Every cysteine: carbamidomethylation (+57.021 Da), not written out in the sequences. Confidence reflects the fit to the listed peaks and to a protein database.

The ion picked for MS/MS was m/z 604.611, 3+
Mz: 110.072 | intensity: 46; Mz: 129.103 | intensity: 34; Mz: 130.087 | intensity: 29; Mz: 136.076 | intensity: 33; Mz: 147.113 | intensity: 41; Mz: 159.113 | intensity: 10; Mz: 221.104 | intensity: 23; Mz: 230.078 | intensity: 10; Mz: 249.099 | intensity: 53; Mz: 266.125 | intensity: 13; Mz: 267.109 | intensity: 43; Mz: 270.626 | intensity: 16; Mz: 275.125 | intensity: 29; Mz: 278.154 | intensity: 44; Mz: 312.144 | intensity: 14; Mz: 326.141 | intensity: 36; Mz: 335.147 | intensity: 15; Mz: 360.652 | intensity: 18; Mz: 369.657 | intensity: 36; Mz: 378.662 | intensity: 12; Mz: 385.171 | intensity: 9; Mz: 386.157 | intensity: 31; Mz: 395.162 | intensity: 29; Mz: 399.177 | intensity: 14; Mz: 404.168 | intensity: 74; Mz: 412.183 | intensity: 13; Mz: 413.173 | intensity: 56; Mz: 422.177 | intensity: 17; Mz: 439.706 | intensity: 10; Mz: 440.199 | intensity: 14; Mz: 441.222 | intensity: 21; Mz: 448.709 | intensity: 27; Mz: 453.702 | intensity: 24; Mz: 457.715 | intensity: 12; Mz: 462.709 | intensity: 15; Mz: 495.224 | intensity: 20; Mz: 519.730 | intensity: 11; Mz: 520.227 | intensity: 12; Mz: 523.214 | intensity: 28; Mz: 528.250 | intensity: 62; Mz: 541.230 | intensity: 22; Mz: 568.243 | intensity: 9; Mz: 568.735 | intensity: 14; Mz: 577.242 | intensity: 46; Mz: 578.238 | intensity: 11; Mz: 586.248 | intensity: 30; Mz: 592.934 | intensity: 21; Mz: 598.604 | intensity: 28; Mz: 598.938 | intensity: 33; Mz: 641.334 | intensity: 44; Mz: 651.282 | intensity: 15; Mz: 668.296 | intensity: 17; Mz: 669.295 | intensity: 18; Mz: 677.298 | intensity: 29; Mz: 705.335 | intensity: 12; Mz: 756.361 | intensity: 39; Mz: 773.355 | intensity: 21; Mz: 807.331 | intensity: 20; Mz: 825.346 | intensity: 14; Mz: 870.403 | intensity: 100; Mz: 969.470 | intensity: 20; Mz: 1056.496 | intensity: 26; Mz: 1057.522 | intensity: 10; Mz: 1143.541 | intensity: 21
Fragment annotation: {"imm. H": 110.072, "y1-H2O": 129.103, "y1-NH3": 130.087, "imm. Y": 136.076, "y1": 147.113, "internal-NN[+0.9840]": 230.078, "b2-H2O": 249.099, "internal-HQ": 266.125, "b2": 267.109, "internal-HH": 275.125, "y2": 278.154, "b5-H2O²⁺": 326.141, "b5²⁺": 335.147, "b6-H2O²⁺": 369.657, "b6²⁺": 378.662, "b3-H2O": 386.157, "b3": 404.168, "internal-HHH": 412.183, "b7-H2O²⁺": 413.173, "b7²⁺": 422.177, "y3": 441.222, "b8-H2O²⁺": 462.709, "b9-H2O²⁺": 519.730, "b9-NH3²⁺": 520.227, "b4-H2O": 523.214, "y4": 528.250, "b4": 541.230, "b10-H2O²⁺": 577.242, "b10²⁺": 586.248, "p-H2O³⁺": 598.604, "p-NH3³⁺": 598.938, "y5": 641.334, "b5-H2O": 651.282, "b12-H2O²⁺": 677.298, "y6": 756.361, "y13²⁺": 773.355, "b7-H2O": 825.346, "y7": 870.403, "y8": 969.470, "y9": 1056.496, "y10": 1143.541}
Assignment: EHHHQSSVNN[+0.9840]ISYMK
Confidence: 98%
Mods: deamidation on N10; Intensity explained: 78%; Bonds covered: 13 of 14; Residues the ladder does not order: E1-H2

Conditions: Taxonomy: Homo sapiens. The digestion used trypsin. The spectra were recorded with HCD fragmentation.